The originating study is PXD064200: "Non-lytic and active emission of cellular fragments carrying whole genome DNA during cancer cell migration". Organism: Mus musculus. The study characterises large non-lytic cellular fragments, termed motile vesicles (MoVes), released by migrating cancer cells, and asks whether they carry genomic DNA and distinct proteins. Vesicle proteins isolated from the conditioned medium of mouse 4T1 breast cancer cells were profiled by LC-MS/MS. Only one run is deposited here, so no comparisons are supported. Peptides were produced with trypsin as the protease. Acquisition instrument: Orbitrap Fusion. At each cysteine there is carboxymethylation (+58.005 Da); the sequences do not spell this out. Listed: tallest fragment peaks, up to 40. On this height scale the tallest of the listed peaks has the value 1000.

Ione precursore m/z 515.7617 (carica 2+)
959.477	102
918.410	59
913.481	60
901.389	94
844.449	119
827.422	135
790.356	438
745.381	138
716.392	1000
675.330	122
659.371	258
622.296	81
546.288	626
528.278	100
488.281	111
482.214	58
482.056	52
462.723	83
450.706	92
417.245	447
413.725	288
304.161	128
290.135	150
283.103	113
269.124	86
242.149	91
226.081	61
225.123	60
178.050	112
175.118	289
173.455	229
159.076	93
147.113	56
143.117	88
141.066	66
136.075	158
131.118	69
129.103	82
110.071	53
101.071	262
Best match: AS[Formyl]QGLELER (toss-up); alternatively [Formyl]-ASQGLELER (toss-up)
Identified fragments (first sequence):
| m/z | ion |
|---|---|
| 101.071 | imm. Q |
| 159.076 | a2 |
| 175.118 | y1 |
| 304.161 | y2 |
| 413.725 | y7-H2O 2+ |
| 417.245 | y3 |
| 528.278 | y4-H2O |
| 546.288 | y4 |
| 659.371 | y5 |
| 716.392 | y6 |
| 827.422 | y7-NH3 |
| 844.449 | y7 |
| 959.477 | y8 |